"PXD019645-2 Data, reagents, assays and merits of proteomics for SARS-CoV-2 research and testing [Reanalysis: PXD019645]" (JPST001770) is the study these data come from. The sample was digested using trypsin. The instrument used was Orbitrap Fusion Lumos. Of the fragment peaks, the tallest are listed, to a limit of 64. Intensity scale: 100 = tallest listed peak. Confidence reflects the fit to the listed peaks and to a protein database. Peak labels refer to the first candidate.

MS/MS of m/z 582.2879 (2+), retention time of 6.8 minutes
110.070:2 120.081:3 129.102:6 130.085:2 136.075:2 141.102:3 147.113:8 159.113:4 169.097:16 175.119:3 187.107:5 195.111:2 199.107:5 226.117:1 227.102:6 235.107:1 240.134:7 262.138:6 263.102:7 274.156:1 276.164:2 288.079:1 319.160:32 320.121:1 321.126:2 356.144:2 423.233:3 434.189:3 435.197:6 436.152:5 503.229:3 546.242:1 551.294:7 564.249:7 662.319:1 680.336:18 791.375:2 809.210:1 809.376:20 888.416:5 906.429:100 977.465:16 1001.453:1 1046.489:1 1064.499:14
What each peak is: y1 +R (175.12) | y2 +T (276.16) | y3 +F (423.23) | y4 +Q (551.29) | y5 +E (680.34) | y6 +E (809.38) | y7 +P (906.43) | y8 +A (977.47) | y9 +S (1064.50) | b2 +VS (187.11) | b8 (888.42) | y5-H2O (662.32) | y6-H2O (791.38) | y9-H2O (1046.49) | b2-H2O (169.10) | b3-H2O (240.13) | a2 (159.11) | int. PE-CO (199.11) | int. PE (227.10) | int. PEE (356.14) | immonium F (120.08)
Possible identities:
#1 VSAPEEQFTR 0.99
Modifications: none; Molecular formula: C50H78N14O18; Calculated mass: 1162.5619 Da; Mass error: -0.5 ppm; Bond coverage: 9 of 9; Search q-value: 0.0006; Observed mass: 1162.561 Da; Stretches of unproven order: none